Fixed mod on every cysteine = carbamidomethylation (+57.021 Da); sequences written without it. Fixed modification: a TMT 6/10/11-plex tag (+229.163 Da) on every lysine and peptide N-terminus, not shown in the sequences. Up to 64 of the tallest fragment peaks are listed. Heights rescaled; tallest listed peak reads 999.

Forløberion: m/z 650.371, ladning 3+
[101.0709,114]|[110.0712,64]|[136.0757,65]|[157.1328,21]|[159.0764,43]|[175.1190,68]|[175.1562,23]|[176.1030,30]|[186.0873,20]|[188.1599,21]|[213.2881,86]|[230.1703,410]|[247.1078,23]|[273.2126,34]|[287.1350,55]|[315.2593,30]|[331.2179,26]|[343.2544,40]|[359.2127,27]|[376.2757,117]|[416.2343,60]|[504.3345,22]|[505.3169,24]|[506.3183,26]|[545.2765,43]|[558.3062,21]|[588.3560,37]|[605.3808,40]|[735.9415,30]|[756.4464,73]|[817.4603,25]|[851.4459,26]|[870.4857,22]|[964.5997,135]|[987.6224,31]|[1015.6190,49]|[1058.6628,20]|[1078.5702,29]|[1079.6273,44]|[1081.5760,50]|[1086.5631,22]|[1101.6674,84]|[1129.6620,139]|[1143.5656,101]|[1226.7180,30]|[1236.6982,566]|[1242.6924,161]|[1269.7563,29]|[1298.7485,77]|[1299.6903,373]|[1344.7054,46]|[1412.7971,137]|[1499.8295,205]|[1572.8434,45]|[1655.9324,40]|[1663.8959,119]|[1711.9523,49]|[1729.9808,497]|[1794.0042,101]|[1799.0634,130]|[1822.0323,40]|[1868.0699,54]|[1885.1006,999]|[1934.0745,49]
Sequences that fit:
1) ADEIKNPAM[+15.9949]EK, probability 0.80
Neutral mass: 1948.091 Da
Assignments: {"230.1703": "tag ion", "273.2126": "a1", "376.2757": "y1", "416.2343": "b2", "505.3169": "y2", "545.2765": "b3", "588.3560": "y3-64", "756.4464": "y5-64", "870.4857": "y6-64", "987.6224": "a5", "1015.6190": "b5", "1101.6674": "a6", "1129.6620": "b6", "1226.7180": "b7"}

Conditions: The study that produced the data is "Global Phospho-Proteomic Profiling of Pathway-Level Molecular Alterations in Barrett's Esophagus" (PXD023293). This sample is of Homo sapiens origin. Digested with trypsin. These spectra were measured on Q Exactive HF-X. Fragments with a clear isotope pattern were recalculated as singly charged ions.